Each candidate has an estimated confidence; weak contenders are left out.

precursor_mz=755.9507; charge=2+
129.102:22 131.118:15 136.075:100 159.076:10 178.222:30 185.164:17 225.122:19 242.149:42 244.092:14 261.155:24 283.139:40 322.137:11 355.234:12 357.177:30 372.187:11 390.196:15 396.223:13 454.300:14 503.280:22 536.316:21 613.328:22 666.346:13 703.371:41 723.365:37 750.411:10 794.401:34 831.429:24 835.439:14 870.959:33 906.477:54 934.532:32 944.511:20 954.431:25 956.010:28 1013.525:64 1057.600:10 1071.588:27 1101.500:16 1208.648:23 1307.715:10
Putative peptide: VILQLIQPTSGSVR
Reliability: 0.90
Modifications: none | Molecular formula: C67H119N19O20 | Calculated mass: 1509.8879 Da | Explained intensity: 12% | From protein: Oligopeptide transport ATP-binding protein AppF (MSMEG_0639, A0QQ61) | Location: 61-74 | Taxon: Mycolicibacterium smegmatis
Peak annotations:
  185.164 a2
  454.300 b4
  703.371 y7
  831.429 y8
  944.511 y9
  1057.600 y10
Probable co-eluting peptide: SAYPGQITSNM[+15.9949]FC[+57.0215]AGYLEGGK, 3+, precursor 756.34. Ions: b2 159.076, y3 261.155, b3 322.137, y4 390.196, y5 503.280, y6 666.346, y7 723.365, y8 794.401, y9 954.431, y10 1101.500

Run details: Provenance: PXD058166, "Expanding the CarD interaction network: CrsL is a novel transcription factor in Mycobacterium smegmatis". The sample was obtained from Mycolicibacterium smegmatis. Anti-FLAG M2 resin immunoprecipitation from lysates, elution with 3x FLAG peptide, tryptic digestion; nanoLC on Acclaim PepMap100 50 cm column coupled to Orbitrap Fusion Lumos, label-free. Sample details: material: cells; genotype: ApeB-FLAG; treatment: anhydrotetracycline induction; dose: 10 ng/mL anhydrotetracycline; time: stationary phase (24 h); medium: Middlebrook 7H9 with 0.2% glycerol and 0.05% Tween 80; extract: anti-FLAG immunoprecipitation eluate. Cleavage enzyme: trypsin. Note that the data were acquired on Orbitrap Fusion Lumos with HCD fragmentation.